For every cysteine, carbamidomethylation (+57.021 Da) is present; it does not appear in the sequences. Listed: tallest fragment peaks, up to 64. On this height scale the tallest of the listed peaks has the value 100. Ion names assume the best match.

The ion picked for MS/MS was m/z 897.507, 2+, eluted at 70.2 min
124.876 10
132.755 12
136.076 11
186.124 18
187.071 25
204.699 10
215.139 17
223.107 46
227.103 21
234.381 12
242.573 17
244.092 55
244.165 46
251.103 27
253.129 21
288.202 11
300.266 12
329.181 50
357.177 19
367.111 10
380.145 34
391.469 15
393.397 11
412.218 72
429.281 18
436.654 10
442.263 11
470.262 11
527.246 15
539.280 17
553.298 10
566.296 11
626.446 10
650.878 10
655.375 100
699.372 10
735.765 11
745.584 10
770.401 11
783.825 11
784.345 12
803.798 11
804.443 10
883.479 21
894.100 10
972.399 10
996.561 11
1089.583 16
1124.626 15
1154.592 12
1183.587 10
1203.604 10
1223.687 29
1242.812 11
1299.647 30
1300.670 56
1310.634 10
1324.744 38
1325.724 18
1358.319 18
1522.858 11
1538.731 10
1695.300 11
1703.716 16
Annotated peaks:
y2 +PK 244.165
y4 +GK 429.281
y6 +PE 655.375
y7 +D 770.401
y8 +L 883.479
y9 +I 996.561
y10 +Q 1124.626
y11 +V 1223.687
y12 +T 1324.744
b2 +GE 187.071
b3 +G 244.092
b4 +L 357.177
b5 +L 470.262
b6-H2O 553.298
a4 329.181
a5 442.263
internal-PEGK 412.218
Best match: GEGLLTVQILDPEGKPK
How sure: near certain
Molecular formula: C80H136N20O26 | Theoretical neutral mass: 1792.9935 Da | Explained intensity: 43% | Source protein: Filamin-C (FLNC, Q14315) | Residues: 1570-1586 | Taxon: Homo sapiens | Measured neutral mass: 1792.999 Da

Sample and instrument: The sample was sourced from Homo sapiens. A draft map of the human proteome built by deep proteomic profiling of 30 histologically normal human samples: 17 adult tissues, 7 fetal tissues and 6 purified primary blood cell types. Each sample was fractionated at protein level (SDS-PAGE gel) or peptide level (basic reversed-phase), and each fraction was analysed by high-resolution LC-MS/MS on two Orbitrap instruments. How were the ions fragmented? By HCD.